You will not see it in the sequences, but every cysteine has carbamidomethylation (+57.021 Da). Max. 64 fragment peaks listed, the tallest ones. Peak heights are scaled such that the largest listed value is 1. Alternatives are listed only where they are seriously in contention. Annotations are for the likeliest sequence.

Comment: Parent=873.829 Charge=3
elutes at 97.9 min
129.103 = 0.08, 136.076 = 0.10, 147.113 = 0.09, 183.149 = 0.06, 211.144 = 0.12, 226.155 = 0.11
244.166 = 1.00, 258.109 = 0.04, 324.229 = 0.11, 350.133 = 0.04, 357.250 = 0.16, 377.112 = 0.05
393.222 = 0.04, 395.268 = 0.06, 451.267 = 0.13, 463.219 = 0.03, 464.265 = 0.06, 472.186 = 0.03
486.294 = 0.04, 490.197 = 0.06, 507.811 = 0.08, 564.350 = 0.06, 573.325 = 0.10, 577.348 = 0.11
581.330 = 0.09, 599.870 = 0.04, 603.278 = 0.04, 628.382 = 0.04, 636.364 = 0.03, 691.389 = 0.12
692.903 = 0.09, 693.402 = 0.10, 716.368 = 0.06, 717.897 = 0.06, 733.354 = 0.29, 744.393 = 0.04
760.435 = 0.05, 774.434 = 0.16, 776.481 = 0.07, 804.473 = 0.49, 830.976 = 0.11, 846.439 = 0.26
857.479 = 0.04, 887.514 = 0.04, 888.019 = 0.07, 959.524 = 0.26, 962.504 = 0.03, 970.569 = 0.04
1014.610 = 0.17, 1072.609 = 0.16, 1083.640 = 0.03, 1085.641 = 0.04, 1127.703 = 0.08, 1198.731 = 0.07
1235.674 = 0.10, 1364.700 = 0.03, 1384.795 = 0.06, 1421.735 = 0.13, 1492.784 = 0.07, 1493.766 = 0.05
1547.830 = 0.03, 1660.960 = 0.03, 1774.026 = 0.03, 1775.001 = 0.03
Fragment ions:
147.11: y1 +K
244.17: y2 +P
357.25: y3 +I
486.29: y4 +E
573.33: y5 +S
733.35: y6 +C
846.44: y7 +L
959.52: y8 +I
1072.61: y9 +I
1235.67: y10 +Y
1421.74: y12 +GE
1492.78: y13 +A
393.22: b4
464.27: b5 +A
577.35: b6 +I
691.39: b8 +GG
804.47: b9 +I
451.27: b10++ +P
1014.61: b11 +L
507.81: b11++
1127.70: b12 +L
564.35: b12++
1198.73: b13 +A
599.87: b13++
628.38: b14++ +G
1384.80: b15 +E
692.90: b15++
774.43: b16++ +Y
830.98: b17++ +I
1774.03: b18 +I
887.51: b18++
129.10: y1-H2O
226.16: y2-H2O
776.48: a9
183.15: internal IP-CO
211.14: internal IP
258.11: internal AGE
324.23: internal IPL
350.13: internal GEY
377.11: internal CSE
395.27: internal PLLA
463.22: internal GEYI
490.20: internal LCSE
581.33: internal PLLAGE
136.08: imm(Y)
693.40: b15++ isotope
888.02: b18++ isotope
Proposed peptides:
1) ALHAAIGGIPLLAGEYIILCSEIPK: 99%
Modifications: only the fixed ones
Calculated monoisotopic mass: 2618.4506 Da
Intensity explained: 90%
Protein match: Napsin-A (NAPSA, O96009)
Residues whose order the peaks leave open: A1-A4

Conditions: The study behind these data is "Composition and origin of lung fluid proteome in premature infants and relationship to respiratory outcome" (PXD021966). Sample origin: Homo sapiens. Experimental condition: material: tracheal aspirate; clinical group: intubated premature infant with lung injury. enzyme=trypsin. For these measurements the instrument was Q Exactive and fragmentation was done by HCD.